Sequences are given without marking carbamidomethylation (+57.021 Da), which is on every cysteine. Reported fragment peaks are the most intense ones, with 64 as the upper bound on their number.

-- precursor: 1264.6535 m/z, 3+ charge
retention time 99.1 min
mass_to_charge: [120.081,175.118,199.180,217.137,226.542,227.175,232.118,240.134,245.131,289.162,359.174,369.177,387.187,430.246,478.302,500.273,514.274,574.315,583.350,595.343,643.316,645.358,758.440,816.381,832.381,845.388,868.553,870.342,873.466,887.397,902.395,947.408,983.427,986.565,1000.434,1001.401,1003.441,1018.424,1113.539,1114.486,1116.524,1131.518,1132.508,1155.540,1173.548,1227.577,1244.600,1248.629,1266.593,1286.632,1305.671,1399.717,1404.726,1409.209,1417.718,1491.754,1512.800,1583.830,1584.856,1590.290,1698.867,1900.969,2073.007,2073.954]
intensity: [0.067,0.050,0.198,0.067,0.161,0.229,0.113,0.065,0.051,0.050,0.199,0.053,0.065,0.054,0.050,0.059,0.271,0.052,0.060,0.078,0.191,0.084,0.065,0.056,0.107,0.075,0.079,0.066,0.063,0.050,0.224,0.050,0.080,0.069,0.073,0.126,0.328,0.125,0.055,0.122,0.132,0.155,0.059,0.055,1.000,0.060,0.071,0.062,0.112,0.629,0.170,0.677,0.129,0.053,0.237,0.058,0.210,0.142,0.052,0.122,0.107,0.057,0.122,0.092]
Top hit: LIVGTEPTFPPFEFVDEKNQVVGFDIDIANELAK (strong)
Mods: none
Molecular formula: C176H267N39O54
Calculated monoisotopic mass: 3790.9346 Da
Mass error: +1.1 ppm
From protein: Amino acid ABC transporter substrate-binding protein, PAAT family (Ferpe_1208, H9UCQ3)
Species: Fervidobacterium pennivorans
Observed mass: 3790.939 Da
Order taken from the database: V3-E6, P7-F9, P10-V21, F24-D25, N30-K34
Fragment matches: 120.081: imm. F | 199.180: a2 | 227.175: b2 | 387.187: internal VGTE | 574.315: y5 | 595.343: b6-H2O | 645.358: y6 | 758.440: y7 | 873.466: y8 | 986.565: y9 | 1248.629: y11 | 1305.671: y12 | 1404.726: y13 | 1409.209: y25-NH3^2 | 1417.718: y25^2 | 1590.290: y28^2

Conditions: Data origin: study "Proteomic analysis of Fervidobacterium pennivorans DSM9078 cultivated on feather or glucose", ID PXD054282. This sample is of Fervidobacterium pennivorans DSM 9078 origin. Digestion was done with trypsin. Spectra from Orbitrap Exploris 480.